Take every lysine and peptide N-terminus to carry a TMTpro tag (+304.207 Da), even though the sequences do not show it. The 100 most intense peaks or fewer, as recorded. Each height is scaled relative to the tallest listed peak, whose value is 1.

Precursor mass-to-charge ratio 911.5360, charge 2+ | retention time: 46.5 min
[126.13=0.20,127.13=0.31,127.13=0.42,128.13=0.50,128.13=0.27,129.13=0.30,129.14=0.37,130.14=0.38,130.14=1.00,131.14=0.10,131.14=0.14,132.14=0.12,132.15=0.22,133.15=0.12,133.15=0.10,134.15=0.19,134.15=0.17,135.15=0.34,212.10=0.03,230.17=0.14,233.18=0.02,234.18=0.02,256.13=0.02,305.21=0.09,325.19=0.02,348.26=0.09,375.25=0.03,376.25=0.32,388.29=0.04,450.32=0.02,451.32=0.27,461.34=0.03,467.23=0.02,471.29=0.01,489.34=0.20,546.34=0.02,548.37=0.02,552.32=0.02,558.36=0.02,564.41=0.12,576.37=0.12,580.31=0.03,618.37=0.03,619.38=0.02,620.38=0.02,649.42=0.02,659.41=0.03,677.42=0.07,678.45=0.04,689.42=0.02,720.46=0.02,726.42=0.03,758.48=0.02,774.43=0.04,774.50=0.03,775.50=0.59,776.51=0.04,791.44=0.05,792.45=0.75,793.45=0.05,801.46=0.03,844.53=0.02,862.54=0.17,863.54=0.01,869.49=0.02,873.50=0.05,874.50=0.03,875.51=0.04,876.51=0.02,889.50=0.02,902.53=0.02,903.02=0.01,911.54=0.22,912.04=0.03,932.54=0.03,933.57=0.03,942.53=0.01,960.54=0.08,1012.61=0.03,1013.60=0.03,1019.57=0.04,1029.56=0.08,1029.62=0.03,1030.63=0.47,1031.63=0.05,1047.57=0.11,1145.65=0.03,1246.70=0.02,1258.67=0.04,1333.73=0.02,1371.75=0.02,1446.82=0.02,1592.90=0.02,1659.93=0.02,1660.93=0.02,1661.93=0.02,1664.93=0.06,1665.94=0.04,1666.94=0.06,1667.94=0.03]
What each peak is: tag reporter at 126.13 | tag reporter at 127.13 | tag reporter at 127.13 | tag reporter at 128.13 | tag reporter at 128.13 | tag reporter at 129.13 | tag reporter at 129.14 | tag reporter at 130.14 | tag reporter at 130.14 | tag reporter at 131.14 | tag reporter at 131.14 | tag reporter at 132.14 | tag reporter at 132.15 | tag reporter at 133.15 | tag reporter at 133.15 | tag reporter at 134.15 | tag reporter at 134.15 | tag reporter at 135.15 | internal PN at 212.10 | internal PAS at 256.13 | whole tag at 305.21 | internal PNL at 325.19 | a1 at 348.26 | b1 at 376.25 | y1 at 451.32 | a2 at 461.34 | internal PASPN at 467.23 | b2 at 489.34 | a3 at 548.37 | b3-18 at 558.36 | y2 at 564.41 | b3 at 576.37 | internal PASPNL at 580.31 | a4 at 649.42 | b4-18 at 659.41 | b4 at 677.42 | y3 at 678.45 | y4-17 at 758.48 | b5-18 at 774.43 | y4 at 775.50 | y4 13C at 776.51 | b5 at 792.45 | b5 13C at 793.45 | y5-18 at 844.53 | y5 at 862.54 | y5 13C at 863.54 | b6 at 889.50 | p-18^2+ at 902.53 | p^2+ at 911.54 | p^2+ 13C at 912.04 | a7 at 932.54 | y6 at 933.57 | b7-18 at 942.53 | b7 at 960.54 | y7-18 at 1012.61 | y7-17 at 1013.60 | a8 at 1019.57 | b8-18 at 1029.56 | y7 at 1030.63 | y7 13C at 1031.63 | b8 at 1047.57 | y8 at 1145.65 | y9 at 1246.70 | b10 at 1258.67 | y10 at 1333.73 | b11 at 1371.75 | y11 at 1446.82
Possible peptides: {"ALSTDPASPNLK": "99%"}
Mass error: +4.5 ppm
Explained intensity: 90%
Backbone bonds with an ion: 11 of 11
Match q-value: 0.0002
Organism: Mus musculus
Precursor neutral mass: 1821.057 Da

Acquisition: Sample species: Mus musculus. The study examines how protein solubility changes in mouse heart tissue with aging, profiling soluble and insoluble protein fractions. Samples from different ages were labeled with 18-plex TMT, pooled and fractionated, so each run holds all conditions. Conditions of this sample: material: heart tissue; fraction: 40. The peptides come from proteins digested with trypsin. The peptide ions were fragmented by HCD; the mass spectrometer was Q Exactive HF.